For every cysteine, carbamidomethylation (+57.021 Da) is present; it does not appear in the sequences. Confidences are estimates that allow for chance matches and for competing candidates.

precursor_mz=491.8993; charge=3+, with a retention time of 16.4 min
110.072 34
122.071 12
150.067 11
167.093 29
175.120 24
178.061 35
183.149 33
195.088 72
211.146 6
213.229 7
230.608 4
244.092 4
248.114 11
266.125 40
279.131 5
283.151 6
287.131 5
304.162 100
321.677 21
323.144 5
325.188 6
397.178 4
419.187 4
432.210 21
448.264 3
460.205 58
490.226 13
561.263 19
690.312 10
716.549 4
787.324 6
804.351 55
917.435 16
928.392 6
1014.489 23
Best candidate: GHAGHPLNEAADER
Probability correct: 99%
Monoisotopic mass: 1472.6757 Da; Precursor mass error: +0.3 ppm; Share of listed intensity explained: 85%; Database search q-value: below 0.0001; Observed mass: 1472.676 Da; Order not shown by the fragments: G1-H2
Fragment matches: 304.162 (y2), 195.088 (b2), 460.205 (b5), 804.351 (y7), 266.125 (b3), 110.072 (immonium H), 183.149 (internal PL-CO), 167.093 (a2), 175.120 (y1), 1014.489 (y9), 432.210 (a5), 561.263 (y5), 917.435 (y8), 490.226 (y4), 248.114 (b3-H2O), 690.312 (y6), 787.324 (y7-NH3), 211.146 (internal PL), 325.188 (internal PLN), 287.131 (y2-NH3), 279.131 (b6++), 323.144 (b4), 230.608 (b5++), 419.187 (y3), 244.092 (internal NE)

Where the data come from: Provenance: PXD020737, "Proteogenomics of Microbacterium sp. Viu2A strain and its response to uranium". Origin (species): Microbacterium sp. Peptides were produced with trypsin as the protease. Mass spectrometer used: Q Exactive HF.